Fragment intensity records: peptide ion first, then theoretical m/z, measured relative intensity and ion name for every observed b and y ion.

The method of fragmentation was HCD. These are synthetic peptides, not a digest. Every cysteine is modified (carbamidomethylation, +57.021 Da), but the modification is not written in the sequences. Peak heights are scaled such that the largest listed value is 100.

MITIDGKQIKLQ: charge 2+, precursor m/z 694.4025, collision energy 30
147.08 76 y1
245.13 80 b2
260.16 61 y2
346.18 68 b3
388.26 41 y3
407.76 8 y7^2
459.26 4 b4
465.27 11 y8^2
501.34 14 y4
521.82 20 y9^2
564.83 6 b10^2
572.34 100 y10^2
574.29 10 b5
621.37 38 b11^2
628.88 21 y11^2
629.40 27 y5
631.31 2 b6
757.49 6 y6
759.41 6 b7
814.51 36 y7
887.47 15 b8
929.54 62 y8
1000.55 30 b9
1042.63 27 y9
1128.64 12 b10
1143.67 54 y10
1241.73 9 b11
1256.76 3 y11

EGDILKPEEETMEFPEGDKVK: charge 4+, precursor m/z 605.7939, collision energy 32
147.11 9 y1
187.07 3 b2
246.18 3 y2
258.14 1 y7^3
273.67 1 y5^2
302.10 7 b3
374.28 9 y3
386.71 84 y7^2
393.86 2 y10^3
415.18 4 b4
427.54 1 y11^3
460.25 21 y8^2
489.30 2 y4
506.25 4 b9^2
524.77 6 y9^2
528.27 6 b5
546.32 21 y5
570.77 2 b10^2
588.94 3 y15^3
590.29 10 y10^2
621.30 4 b11^2
631.64 4 y16^3
640.81 9 y11^2
656.36 2 b6
669.33 2 y17^3
675.37 17 y6
686.82 1 b12^2
745.37 1 y19^3
751.34 1 b13^2
769.86 2 y13^2
772.42 100 y7
882.46 2 b8
882.90 21 y15^2
919.49 19 y8
946.95 1 y16^2
1003.49 1 y17^2
1011.50 2 b9
1048.53 9 y9
1140.54 2 b10
1179.57 2 y10
1241.59 3 b11
1280.62 1 y11
1372.63 1 b12
1501.67 1 b13
1538.70 1 y13

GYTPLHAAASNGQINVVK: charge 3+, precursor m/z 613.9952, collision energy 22
147.11 11 y1
221.09 31 b2
246.18 8 y2
322.14 29 b3
345.25 2 y3
379.23 2 y7^2
436.25 6 y8^2
459.29 13 y4
479.77 7 y9^2
485.24 2 b10^2
515.29 2 y10^2
542.26 3 b11^2
570.78 2 b12^2
572.38 26 y5
634.80 3 b13^2
654.85 7 y13^2
700.44 9 y6
757.46 28 y7
759.92 100 y15^2
797.90 7 b16^2
810.45 83 y16^2
847.44 5 b17^2
871.50 11 y8
882.45 10 b9
958.53 11 y9
969.48 3 b10
1029.57 5 y10
1083.52 2 b11

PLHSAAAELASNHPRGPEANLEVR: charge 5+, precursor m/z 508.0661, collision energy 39
174.61 12 b3^2
175.12 54 y1
211.14 5 b2
218.12 23 b4^2
253.64 25 b5^2
258.66 2 y4^2
274.19 98 y2
289.16 16 b6^2
324.68 5 b7^2
348.20 33 b3
351.20 2 y6^2
389.20 7 b8^2
403.23 29 y3
435.24 19 b4
458.91 7 y12^3
464.25 2 y8^2
496.93 3 y13^3
506.27 22 b5
516.31 21 y4
518.27 3 b15^3
525.94 6 y14^3
537.28 11 b16^3
549.62 8 y15^3
570.81 3 y10^2
577.31 32 b6
587.31 5 y16^3
619.34 100 y11^2
630.36 16 y5
636.32 3 b19^3
648.35 17 b7
674.34 3 b20^3
687.87 21 y12^2
701.39 13 y6
744.89 16 y13^2
777.39 14 b8
788.40 40 y14^2
823.92 43 y15^2
830.44 3 y7
880.46 16 y16^2
927.49 6 y8
944.98 3 y17^2
984.51 11 y9

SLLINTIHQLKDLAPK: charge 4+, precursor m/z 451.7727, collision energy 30
147.11 5 y1
201.12 34 b2
244.17 59 y2
314.21 4 b3
315.20 7 y3
421.92 1 y11^3
428.29 12 y4
456.78 2 y8^2
459.93 4 y12^3
497.63 8 y13^3
525.31 34 y9^2
535.32 4 y14^3
541.33 1 b5
543.31 5 y5
581.85 13 y10^2
632.37 21 y11^2
671.41 5 y6
689.40 100 y12^2
745.94 25 y13^2
784.49 8 y7
802.48 1 y14^2
912.55 10 y8
1020.58 2 b9
1049.61 11 y9
1162.69 1 y10

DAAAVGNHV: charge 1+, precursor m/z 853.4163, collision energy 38
187.07 38 b2
255.15 78 y2
258.11 100 b3
329.15 54 b4
369.19 13 y3
426.21 21 y4
428.21 7 b5
485.24 4 b6
525.28 9 y5
596.32 4 y6
667.35 2 y7
736.34 4 b8

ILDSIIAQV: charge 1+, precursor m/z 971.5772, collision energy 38
227.18 100 b2
342.20 47 b3
429.23 76 b4
542.32 9 b5

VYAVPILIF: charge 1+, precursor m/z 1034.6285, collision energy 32
166.09 2 y1
263.14 64 b2
279.17 7 y2
334.18 100 b3
392.25 5 y3
433.24 8 b4
530.30 5 b5
602.39 19 y5
643.38 2 b6

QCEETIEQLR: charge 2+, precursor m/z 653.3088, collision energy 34
175.12 37 y1
288.20 18 y2
289.10 15 b2
416.26 40 y3
545.30 84 y4
658.39 56 y5
759.44 100 y6
888.48 75 y7
1017.52 99 y8
1177.55 20 y9

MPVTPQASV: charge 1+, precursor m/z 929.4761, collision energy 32
205.12 3 y2
229.10 6 b2
328.17 20 b3
404.21 7 y4
429.22 32 b4
501.27 100 y5
602.31 21 y6
654.33 7 b6
725.37 10 b7
798.44 5 y8
812.40 5 b8

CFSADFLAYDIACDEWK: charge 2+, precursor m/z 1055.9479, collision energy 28
147.11 5 y1
308.11 42 b2
333.19 15 y2
395.14 32 b3
462.23 7 y3
466.18 7 b4
577.26 14 y4
581.20 31 b5
728.27 18 b6
737.29 28 y5
808.33 48 y6
841.35 19 b7
912.39 19 b8
921.41 33 y7
1036.44 51 y8
1075.46 5 b9
1190.48 5 b10
1199.50 78 y9
1270.54 100 y10
1303.57 2 b11
1374.60 2 b12
1383.62 41 y11
1530.69 16 y12
1645.72 13 y13
1716.76 5 y14
1803.79 7 y15

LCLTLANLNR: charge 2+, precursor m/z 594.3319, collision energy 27
175.12 4 y1
274.12 80 b2
289.16 5 y2
387.21 15 b3
401.23 1 y7^2
402.25 4 y3
457.77 2 y8^2
488.25 12 b4
516.29 19 y4
537.79 13 y9^2
587.33 49 y5
601.34 4 b5
672.37 2 b6
700.41 36 y6
786.42 1 b7
801.46 80 y7
899.50 1 b8
914.54 100 y8
1074.57 7 y9

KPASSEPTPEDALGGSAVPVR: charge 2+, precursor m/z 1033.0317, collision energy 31
175.12 9 y1
226.15 15 b2
297.19 13 b3
371.24 34 y3
384.22 10 b4
470.31 4 y4
471.26 9 b5
541.35 3 y5
600.30 65 b6
634.34 5 y13^2
685.40 5 y7
697.35 4 b7
733.39 5 y15^2
742.42 13 y8
762.86 2 b16^2
798.40 13 b8
855.50 6 y9
920.46 3 y19^2
926.54 43 y10
968.98 18 y20^2
1041.57 11 y11
1139.52 12 b11
1267.66 45 y13
1368.71 5 y14
1465.76 100 y15
1594.81 6 y16
1681.84 9 y17
1694.82 5 b18
1768.87 11 y18
1839.91 9 y19
1936.96 6 y20

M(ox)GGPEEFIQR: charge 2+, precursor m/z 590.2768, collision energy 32
175.12 62 y1
205.06 67 b2
262.09 32 b3
303.18 23 y2
416.26 18 y3
459.74 29 y7^2
563.33 53 y4
692.37 41 y5
821.42 13 y6
918.47 100 y7
975.49 42 y8
1032.51 40 y9